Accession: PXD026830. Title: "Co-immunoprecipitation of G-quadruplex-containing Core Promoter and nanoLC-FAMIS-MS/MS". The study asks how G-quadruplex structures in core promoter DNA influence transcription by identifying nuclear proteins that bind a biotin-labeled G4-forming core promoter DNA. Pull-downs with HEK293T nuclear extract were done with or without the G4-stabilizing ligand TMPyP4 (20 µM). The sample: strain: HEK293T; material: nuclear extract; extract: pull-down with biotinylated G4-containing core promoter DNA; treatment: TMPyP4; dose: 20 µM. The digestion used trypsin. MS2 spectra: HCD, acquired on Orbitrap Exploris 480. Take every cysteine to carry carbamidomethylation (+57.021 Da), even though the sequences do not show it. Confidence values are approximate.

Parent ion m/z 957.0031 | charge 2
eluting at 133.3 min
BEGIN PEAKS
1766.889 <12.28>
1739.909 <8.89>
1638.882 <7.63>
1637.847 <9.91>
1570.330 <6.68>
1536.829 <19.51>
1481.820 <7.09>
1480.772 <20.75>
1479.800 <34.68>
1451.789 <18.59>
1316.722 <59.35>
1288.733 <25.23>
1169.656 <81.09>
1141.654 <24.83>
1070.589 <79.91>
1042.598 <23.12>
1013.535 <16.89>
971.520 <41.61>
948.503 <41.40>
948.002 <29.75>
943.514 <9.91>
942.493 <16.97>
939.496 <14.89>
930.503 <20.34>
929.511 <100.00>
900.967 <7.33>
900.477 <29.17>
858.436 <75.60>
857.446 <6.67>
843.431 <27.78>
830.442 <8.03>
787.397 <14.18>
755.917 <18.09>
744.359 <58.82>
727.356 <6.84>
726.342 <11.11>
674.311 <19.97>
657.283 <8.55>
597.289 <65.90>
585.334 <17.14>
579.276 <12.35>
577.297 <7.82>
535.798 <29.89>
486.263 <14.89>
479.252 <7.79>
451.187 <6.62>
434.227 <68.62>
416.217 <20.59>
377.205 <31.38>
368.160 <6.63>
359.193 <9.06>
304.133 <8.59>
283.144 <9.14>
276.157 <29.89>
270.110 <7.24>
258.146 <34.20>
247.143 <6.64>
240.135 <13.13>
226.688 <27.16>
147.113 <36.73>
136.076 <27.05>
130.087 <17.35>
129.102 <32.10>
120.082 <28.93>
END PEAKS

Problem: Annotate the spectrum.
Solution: 147.113 -> y1 +K | 276.157 -> y2 +E | 377.205 -> y3 +T | 434.227 -> y4 +G | 597.289 -> y5 +Y | 744.359 -> y6 +F | 843.431 -> y7 +V | 942.493 -> y8 +V | 1013.535 -> y9 +A | 755.917 -> y13(2+) | 674.311 -> b6 | 787.397 -> b7 +L | 900.477 -> b8 +L | 971.520 -> b9 +A | 486.263 -> b9(2+) | 1070.589 -> b10 +V | 535.798 -> b10(2+) | 1169.656 -> b11 +V | 585.334 -> b11(2+) | 1316.722 -> b12 +F | 1479.800 -> b13 +Y | 1536.829 -> b14 +G | 1637.847 -> b15 +T | 1766.889 -> b16 +E | 129.102 -> y1-H2O | 130.087 -> y1-NH3 | 258.146 -> y2-H2O | 359.193 -> y3-H2O | 416.217 -> y4-H2O | 579.276 -> y5-H2O | 726.342 -> y6-H2O | 657.283 -> b6-NH3 | 1042.598 -> a10 | 1288.733 -> a12 | 1451.789 -> a13 | 948.002 -> precursor-H2O(2+) | 948.503 -> precursor-NH3(2+) | 247.143 -> internal-VF | 368.160 -> internal-FYG | 451.187 -> internal-YGTE | 120.082 -> F immonium | 136.076 -> Y immonium

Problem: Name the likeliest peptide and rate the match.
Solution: ISSDRDLLAVVFYGTEK, probability 99%

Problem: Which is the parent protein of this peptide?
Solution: X-ray repair cross-complementing protein 6 (XRCC6, P12956), residues 76 to 92.

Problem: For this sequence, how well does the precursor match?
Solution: Theory gives m/z 957.0044; the error is then -1.3 ppm.

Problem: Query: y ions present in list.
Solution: y1, y2, y3, y4, y5, y6, y7, y8, y9 and y13.